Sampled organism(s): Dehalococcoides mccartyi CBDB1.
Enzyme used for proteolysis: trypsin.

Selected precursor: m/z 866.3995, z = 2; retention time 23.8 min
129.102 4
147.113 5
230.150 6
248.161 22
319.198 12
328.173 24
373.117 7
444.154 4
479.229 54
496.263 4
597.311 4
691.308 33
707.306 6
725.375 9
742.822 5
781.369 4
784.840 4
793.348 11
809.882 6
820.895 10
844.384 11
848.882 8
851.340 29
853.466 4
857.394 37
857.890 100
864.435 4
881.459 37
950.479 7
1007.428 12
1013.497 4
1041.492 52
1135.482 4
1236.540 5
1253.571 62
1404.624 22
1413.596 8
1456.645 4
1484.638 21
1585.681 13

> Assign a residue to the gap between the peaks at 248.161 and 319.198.
A residue mass of 71.037, that of alanine (A), matches the observed gap of 71.037.

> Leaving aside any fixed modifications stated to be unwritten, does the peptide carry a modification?
Yes, the following: carbamidomethylation on C10 and carbamidomethylation on C13.

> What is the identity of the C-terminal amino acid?
Lysine [K].

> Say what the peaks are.
147.11 y_1; 248.16 y_2; 319.20 y_3; 479.23 y_4; 691.31 y_6; 851.34 y_7; 1007.43 y_9; 1135.48 y_10; 1236.54 y_11; 1404.62 y_13; 328.17 b_3; 496.26 b_5; 597.31 b_6; 725.38 b_7; 881.46 b_9; 1041.49 b_10; 1253.57 b_12; 1413.60 b_13; 707.31 b_13++; 1484.64 b_14; 742.82 b_14++; 1585.68 b_15; 793.35 b_15++; 129.10 y_1-H2O; 230.15 y_2-H2O; 864.44 b_9-NH3; 784.84 b_15-NH3++; 853.47 a_9; 1013.50 a_10; 1456.65 a_14; 857.39 p-H2O++; 857.89 p-NH3++; 373.12 internal C(+57.02)PD; 444.15 internal PDC(+57.02)A

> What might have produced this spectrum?
NGRPATQGVC(+57.02)PDC(+57.02)ATK
Match confidence: 99%

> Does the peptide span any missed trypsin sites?
Zero.

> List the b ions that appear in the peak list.
b3, b5, b6, b7, b9, b10, b12, b13, b14 and b15.

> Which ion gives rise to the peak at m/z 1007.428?
m/z 1007.428 is y_9: the last 9 residues (GVCPDCATK), charge 1+.

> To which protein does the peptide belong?
DUF5679 domain-containing protein (C1G86_1334, A0A142VBG2), residues 24 to 39.